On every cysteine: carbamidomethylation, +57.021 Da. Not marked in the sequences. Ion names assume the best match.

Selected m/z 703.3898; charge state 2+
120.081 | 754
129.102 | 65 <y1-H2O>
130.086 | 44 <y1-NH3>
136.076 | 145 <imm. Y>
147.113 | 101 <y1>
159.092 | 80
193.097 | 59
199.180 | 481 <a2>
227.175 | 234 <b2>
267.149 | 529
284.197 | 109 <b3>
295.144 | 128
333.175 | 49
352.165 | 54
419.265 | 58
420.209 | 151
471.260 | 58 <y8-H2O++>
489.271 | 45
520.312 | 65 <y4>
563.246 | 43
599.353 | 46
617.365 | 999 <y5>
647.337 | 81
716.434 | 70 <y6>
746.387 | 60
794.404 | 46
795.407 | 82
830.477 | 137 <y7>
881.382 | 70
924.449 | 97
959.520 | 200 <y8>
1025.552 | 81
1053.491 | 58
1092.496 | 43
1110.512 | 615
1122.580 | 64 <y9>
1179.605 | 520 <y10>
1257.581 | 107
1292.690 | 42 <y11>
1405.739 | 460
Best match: LLGYENVPPYLK (99%)
Formula: C68H104N14O18; Calculated monoisotopic mass: 1404.7653 Da; Precursor error: -0.2 ppm; Precursor neutral mass: 1404.765 Da; Stretches of unproven order: P9-L11

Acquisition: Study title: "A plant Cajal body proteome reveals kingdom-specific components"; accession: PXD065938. The analysed material came from Nicotiana benthamiana. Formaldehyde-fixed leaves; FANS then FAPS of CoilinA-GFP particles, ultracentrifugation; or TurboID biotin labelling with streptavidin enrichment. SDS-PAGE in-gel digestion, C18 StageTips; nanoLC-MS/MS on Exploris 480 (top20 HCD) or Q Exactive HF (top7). Experimental condition: material: leaf nuclear fractions and isolated Cajal bodies; extract: fluorescence-activated sorted nuclei and particles, crosslink reversed; method: label-free, Orbitrap Exploris 480, top20 HCD; pooled peak list. Proteolytic enzyme: trypsin. Charge deconvolution was applied to those fragments whose charge was readable.